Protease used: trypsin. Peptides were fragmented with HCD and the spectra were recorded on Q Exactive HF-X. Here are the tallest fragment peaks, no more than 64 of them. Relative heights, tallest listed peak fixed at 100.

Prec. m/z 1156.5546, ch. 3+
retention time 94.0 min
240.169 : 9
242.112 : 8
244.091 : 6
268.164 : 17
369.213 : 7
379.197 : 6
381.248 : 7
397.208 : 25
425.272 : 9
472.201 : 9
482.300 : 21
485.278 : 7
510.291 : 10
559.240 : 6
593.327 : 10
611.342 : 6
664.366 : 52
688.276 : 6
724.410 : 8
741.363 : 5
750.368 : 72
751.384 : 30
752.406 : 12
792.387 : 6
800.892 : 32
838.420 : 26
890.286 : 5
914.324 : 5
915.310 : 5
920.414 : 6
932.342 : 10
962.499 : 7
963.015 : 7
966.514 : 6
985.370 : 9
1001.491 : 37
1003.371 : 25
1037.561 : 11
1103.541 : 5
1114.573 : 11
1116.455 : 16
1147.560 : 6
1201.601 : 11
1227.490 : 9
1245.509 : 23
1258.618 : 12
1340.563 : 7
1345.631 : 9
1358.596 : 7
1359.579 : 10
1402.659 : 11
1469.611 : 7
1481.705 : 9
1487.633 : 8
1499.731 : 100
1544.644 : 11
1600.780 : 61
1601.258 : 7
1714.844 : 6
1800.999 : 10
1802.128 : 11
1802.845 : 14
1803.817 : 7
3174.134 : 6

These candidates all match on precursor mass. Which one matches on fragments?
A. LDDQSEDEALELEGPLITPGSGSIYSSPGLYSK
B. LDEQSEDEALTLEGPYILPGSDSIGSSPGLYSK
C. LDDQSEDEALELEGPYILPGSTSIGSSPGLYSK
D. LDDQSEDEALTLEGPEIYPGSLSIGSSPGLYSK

Candidate A: LDDQSEDEALELEGPLITPGSGSIYSSPGLYSK. Looking at matched b and y ions, we get 25 for A, 5 for B, 16 for C and 11 for D.

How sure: very high
Fragment annotation: internal PGS at 242.112 | internal DQ at 244.091 | internal GPL at 268.164 | internal ITPG at 369.213 | y3-H2O at 379.197 | internal GPLI at 381.248 | y3 at 397.208 | internal PLIT at 425.272 | b4 at 472.201 | y4 at 510.291 | b5 at 559.240 | y6 at 664.366 | b6 at 688.276 | y15-H2O^2 at 741.363 | y15^2 at 750.368 | y7 at 751.384 | y16-NH3^2 at 792.387 | y16^2 at 800.892 | y8 at 838.420 | b8-H2O at 914.324 | b8-NH3 at 915.310 | b8 at 932.342 | y19^2 at 962.499 | b9-H2O at 985.370 | y9 at 1001.491 | b9 at 1003.371 | y22-NH3^2 at 1103.541 | y10 at 1114.573 | b10 at 1116.455 | y11 at 1201.601 | b11-H2O at 1227.490 | b11 at 1245.509 | y12 at 1258.618 | b12-H2O at 1340.563 | b12 at 1358.596 | y14 at 1402.659 | b13-H2O at 1469.611 | y15-H2O at 1481.705 | b13 at 1487.633 | y15 at 1499.731 | b14 at 1544.644 | y16 at 1600.780